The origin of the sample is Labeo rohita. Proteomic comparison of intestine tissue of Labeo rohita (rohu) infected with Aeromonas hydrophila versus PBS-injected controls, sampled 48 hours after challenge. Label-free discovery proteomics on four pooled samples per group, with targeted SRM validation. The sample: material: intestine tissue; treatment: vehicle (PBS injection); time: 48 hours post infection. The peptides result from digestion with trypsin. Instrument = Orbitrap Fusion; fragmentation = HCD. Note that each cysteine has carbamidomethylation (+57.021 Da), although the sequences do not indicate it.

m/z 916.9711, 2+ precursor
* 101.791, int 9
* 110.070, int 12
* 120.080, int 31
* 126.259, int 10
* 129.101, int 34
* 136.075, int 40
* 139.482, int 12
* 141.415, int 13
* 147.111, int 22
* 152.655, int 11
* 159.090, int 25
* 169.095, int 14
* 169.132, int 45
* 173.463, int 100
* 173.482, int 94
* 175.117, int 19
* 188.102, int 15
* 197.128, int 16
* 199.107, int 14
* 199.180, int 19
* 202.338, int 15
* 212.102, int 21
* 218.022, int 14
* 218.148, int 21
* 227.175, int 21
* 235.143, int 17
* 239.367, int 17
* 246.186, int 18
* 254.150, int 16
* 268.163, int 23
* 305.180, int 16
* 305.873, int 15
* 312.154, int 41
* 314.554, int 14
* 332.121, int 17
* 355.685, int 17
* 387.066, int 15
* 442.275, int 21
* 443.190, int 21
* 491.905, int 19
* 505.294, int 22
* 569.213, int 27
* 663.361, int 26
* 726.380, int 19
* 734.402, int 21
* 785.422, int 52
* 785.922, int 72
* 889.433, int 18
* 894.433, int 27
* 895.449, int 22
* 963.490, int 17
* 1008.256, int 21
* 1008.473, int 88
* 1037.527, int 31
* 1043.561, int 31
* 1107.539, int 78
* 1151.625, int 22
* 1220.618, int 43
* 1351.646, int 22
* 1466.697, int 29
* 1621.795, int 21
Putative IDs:
#1 LGPVDMLVNCAGTSISAK [very high, 99%]
Modified residues: only the fixed ones; Formula: C77H133N21O26S2; Calculated mass: 1831.9172 Da; Precursor error: +5.7 ppm
Assignments: 147.111 is y1 | 218.148 is y2 | 305.180 is y3 | 505.294 is y5 | 663.361 is y7 | 734.402 is y8 | 894.433 is y9 | 1008.473 is y10 | 1107.539 is y11 | 1220.618 is y12 | 1351.646 is y13 | 1466.697 is y14 | 268.163 is b3 | 726.380 is b7 | 129.101 is y1-18 | 254.150 is int(GPV) | 312.154 is int(PVD) | 443.190 is int(PVDM)